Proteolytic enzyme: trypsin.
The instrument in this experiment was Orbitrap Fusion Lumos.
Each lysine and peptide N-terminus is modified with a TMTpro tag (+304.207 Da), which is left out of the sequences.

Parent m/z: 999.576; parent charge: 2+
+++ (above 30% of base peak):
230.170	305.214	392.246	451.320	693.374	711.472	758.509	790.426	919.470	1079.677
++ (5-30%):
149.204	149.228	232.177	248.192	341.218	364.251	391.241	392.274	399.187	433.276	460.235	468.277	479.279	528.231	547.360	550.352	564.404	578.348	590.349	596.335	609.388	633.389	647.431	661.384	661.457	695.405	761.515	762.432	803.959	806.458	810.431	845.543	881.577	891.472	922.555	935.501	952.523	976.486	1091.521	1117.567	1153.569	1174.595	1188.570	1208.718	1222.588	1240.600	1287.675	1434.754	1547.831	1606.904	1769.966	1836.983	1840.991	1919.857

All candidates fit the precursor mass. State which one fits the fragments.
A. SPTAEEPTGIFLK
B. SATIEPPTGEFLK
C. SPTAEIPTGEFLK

(A)
Compare the matched b and y ions: 18 for A, 10 for B and 13 for C.

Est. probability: 99%
Marked peaks:
* 305.214 = cleaved tag
* 364.251 = a1
* 392.246 = b1
* 399.187 = internal PTAE
* 451.320 = y1
* 528.231 = internal PTAEE
* 564.404 = y2
* 590.349 = b3
* 633.389 = a4
* 661.384 = b4
* 711.472 = y3
* 762.432 = a5
* 790.426 = b5
* 803.959 = y12++
* 881.577 = y5
* 891.472 = a6
* 919.470 = b6
* 1079.677 = y7
* 1117.567 = b8
* 1174.595 = b9
* 1208.718 = y8
* 1287.675 = b10
* 1434.754 = b11
* 1547.831 = b12
* 1606.904 = y12